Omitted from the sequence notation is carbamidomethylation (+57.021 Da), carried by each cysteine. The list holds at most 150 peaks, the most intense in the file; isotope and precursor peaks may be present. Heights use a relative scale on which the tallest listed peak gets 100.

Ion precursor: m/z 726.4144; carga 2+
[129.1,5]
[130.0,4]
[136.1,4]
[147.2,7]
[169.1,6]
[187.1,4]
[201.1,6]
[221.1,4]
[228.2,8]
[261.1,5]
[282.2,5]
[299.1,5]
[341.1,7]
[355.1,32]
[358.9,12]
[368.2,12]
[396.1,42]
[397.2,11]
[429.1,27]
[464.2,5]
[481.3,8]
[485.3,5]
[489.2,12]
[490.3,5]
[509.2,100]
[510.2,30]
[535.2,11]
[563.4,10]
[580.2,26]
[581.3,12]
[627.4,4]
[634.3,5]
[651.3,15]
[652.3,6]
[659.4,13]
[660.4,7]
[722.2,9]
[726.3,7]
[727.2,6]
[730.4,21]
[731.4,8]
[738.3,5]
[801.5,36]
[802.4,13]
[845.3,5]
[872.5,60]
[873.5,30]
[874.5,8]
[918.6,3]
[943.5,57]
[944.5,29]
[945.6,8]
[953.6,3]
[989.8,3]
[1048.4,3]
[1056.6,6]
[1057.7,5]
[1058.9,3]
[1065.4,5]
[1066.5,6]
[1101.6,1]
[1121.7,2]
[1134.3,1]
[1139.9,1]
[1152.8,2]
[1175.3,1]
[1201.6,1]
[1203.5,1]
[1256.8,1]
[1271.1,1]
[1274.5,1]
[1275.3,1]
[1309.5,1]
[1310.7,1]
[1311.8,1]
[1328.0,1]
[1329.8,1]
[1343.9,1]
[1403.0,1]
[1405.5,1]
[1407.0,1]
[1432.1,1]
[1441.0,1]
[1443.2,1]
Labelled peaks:
- y1, 147.2
- y5, 489.2
- y7, 659.4
- y8, 730.4
- y9, 801.5
- y10, 872.5
- y11, 943.5
- y12, 1056.6
- b2, 169.1
- b3, 282.2
- b4, 396.1
- b5, 509.2
- b6, 580.2
- b7, 651.3
- b8, 722.2
- y1-18, 129.1
- y2-18, 228.2
- b6-17, 563.4
- b7-17, 634.3
- a4, 368.2
- a5, 481.3
- b4 iso1, 397.2
- b5 iso1, 510.2
- b6 iso1, 581.3
- b7 iso1, 652.3
- y7 iso1, 660.4
- y8 iso1, 731.4
- y9 iso1, 802.4
- y10 iso1, 873.5
- y11 iso1, 944.5
Interpretation: [Gln->pyro-Glu]-QGLNLAAAAAVTAAVK
ID confidence: 99%
Formula: C64H110N18O20; Monoisotopic mass: 1450.8144 Da; Backbone bonds with an ion: 10 of 15; Organism: Mus musculus; Residues whose order the peaks leave open: Q1-G2, A10-V11, T12-V15

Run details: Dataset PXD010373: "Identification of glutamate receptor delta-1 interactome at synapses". Sample organism: Mus musculus. The study maps proteins that bind the glutamate receptor delta-1 (GluD1) at developing synapses, to explain how it organises inhibitory synapses. GluD1 was immunoprecipitated from synaptic membrane fractions of postnatal day 15 mouse brains in three independent replicates, each compared with a control pull-down using total rabbit IgG. Sample conditions: strain: Swiss; material: brain synaptic membrane fraction; time: postnatal day 15; extract: immunoprecipitation, on-bead tryptic digest. Digested with trypsin. These are HCD spectra acquired on Orbitrap Fusion Lumos. Fragments were measured at unit resolution, so match them within 0.5 m/z.